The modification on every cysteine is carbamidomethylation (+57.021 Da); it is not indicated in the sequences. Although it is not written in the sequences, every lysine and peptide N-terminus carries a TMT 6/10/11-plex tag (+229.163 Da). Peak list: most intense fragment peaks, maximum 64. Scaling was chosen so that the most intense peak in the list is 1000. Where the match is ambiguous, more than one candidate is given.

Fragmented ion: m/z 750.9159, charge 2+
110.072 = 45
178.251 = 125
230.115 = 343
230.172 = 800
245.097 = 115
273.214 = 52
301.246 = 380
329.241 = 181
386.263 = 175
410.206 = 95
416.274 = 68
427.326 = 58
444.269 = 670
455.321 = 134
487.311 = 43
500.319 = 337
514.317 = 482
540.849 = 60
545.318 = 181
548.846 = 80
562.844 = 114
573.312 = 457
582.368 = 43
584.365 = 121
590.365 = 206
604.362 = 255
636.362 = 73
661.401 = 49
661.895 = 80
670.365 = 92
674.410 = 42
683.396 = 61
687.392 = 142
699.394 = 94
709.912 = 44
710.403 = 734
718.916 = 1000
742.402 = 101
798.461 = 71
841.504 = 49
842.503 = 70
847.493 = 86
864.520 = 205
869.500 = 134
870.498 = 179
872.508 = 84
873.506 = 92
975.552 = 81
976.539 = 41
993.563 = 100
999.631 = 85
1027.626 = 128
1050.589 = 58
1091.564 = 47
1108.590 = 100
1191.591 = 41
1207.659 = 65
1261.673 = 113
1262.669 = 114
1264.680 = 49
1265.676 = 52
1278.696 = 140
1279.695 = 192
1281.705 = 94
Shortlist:
  VDEPKPM[+15.9949]PN (confidence 99%)
Modifications: oxidation on M7
Molecular formula: C60[13C]8H111N13[15N]2O20S
Matched intensity: 55%
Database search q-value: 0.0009
From protein: non-specific serine/threonine protein kinase (Dhaf_3844, B8FS72)
Residues: 489-497
Neutral mass: 1499.817 Da
Cleavage: one end was not made by the enzyme
What each peak is: 230.115 y2 +PN; 329.241 b1 +V; 444.269 b2 +D; 573.312 b3 +E; 670.365 b4 +P; 1027.626 b5 +K; 514.317 b5²⁺; 562.844 b6²⁺ +P; 636.362 b7²⁺ +M[+15.9949]; 410.206 y4-CH4SO; 864.520 y6-CH4SO; 993.563 y7-CH4SO; 1108.590 y8-CH4SO; 301.246 a1; 416.274 a2; 545.318 a3; 999.631 a5; 718.916 prec-CH4SO²⁺; 742.402 prec-NH3²⁺; 584.365 int EPK; 699.394 int DEPK; 230.172 cleaved tag

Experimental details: Sample organism: Desulfitobacterium hafniense DCB-2. Sample conditions: strain: DCB-2; material: cells; extract: OFF-Gel peptide fraction; fraction: 01. Proteolytic enzyme: trypsin. Fragmentation by HCD; spectra measured on Orbitrap Fusion Lumos.